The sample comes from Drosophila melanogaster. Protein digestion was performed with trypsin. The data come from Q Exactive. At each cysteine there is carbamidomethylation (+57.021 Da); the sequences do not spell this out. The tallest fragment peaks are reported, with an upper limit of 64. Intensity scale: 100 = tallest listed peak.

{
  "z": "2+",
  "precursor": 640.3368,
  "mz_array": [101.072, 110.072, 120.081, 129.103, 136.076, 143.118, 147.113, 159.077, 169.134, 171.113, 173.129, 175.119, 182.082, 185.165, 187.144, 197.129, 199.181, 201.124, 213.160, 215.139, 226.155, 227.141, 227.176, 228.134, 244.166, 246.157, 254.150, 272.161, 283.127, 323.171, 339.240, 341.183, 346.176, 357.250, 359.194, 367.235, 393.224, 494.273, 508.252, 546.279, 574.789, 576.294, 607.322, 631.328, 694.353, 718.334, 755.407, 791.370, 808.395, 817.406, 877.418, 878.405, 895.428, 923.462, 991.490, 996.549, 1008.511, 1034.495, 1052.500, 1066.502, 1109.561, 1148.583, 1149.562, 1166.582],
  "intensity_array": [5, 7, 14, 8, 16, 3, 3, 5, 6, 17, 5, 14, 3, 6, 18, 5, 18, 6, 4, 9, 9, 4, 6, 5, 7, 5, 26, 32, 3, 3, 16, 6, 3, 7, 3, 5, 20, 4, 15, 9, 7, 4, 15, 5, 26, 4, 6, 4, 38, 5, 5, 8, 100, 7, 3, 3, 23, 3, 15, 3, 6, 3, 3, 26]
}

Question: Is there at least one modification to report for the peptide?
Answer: None to report.

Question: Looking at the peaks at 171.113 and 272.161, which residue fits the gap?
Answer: gap=101.048; residue=threonine (T); residue mass=101.048

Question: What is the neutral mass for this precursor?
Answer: Result 1278.659 Da; calc: (m/z − 1.00728) × 2.

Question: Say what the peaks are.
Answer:
y1 +R: 175.12
y2 +A: 246.16
y3 +F: 393.22
y4 +D: 508.25
y5 +V: 607.32
y6 +S: 694.35
y7 +N: 808.40
y8 +S: 895.43
y9 +L: 1008.51
y10 +T: 1109.56
y11 +G: 1166.58
b2 +IG: 171.11
b3 +T: 272.16
y7-NH3: 791.37
y8-H2O: 877.42
y8-NH3: 878.41
y9-NH3: 991.49
y10-H2O²⁺: 546.28
y11-NH3: 1149.56
y11-H2O²⁺: 574.79
b3-H2O: 254.15
b4-H2O: 367.24
a2: 143.12
a3: 244.17
precursor-H2O²⁺: 631.33
int. GT: 159.08
int. LS-CO: 173.13
int. TL-CO: 187.14
int. TL-H2O: 197.13
int. LS: 201.12
int. TL: 215.14
int. GTLS: 359.19
imm F: 120.08

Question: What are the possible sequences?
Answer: IGTLSNSVDFAR
Assignment confidence: high, 99%

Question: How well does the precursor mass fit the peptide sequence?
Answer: The calculated value is m/z 640.3357, and the resulting error is +1.7 ppm.

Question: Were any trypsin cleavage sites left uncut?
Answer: Missed cleavages: none.

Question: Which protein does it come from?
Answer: Neprilysin-4 (Nep4, Q8T062), residues 1010 to 1021.